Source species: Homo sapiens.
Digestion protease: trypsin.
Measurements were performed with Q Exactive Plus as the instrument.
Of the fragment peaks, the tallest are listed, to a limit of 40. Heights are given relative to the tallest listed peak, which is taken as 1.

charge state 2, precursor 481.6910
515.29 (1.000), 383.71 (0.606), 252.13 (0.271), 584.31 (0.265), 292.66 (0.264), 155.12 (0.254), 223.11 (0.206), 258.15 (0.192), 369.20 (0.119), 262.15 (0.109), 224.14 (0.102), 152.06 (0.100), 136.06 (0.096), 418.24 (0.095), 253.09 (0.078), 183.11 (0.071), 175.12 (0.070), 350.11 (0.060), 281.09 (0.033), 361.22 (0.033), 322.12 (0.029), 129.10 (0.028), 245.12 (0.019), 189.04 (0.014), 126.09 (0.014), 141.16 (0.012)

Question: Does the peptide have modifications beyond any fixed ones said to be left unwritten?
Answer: Yes, this peptide carries phosphorylation on S1 and phosphorylation on S3.

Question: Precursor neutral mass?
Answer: By the relation M = (m/z − 1.00728) × 2, M is 961.367 Da.

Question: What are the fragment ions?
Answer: y(1) +R at 175.12, y(2) +S at 262.15, y(3) +V at 361.22, y(4) +G at 418.24, y(5) +P at 515.29, y(5)^2+ at 258.15, b(2) +S(+79.97)L at 281.09, y(2)-NH3 at 245.12, y(6)-H3PO4 at 584.31, y(6)-H3PO4^2+ at 292.66, b(2)-H3PO4 at 183.11, b(3)-H3PO4 at 350.11, a(2) at 253.09

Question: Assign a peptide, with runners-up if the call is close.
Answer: S(+79.97)LS(+79.97)PGVSR [99%]

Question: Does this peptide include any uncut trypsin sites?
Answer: There are none.

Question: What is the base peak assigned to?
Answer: m/z 515.29 is assigned as y(5), that is, the last 5 residues (PGVSR), charge 1+.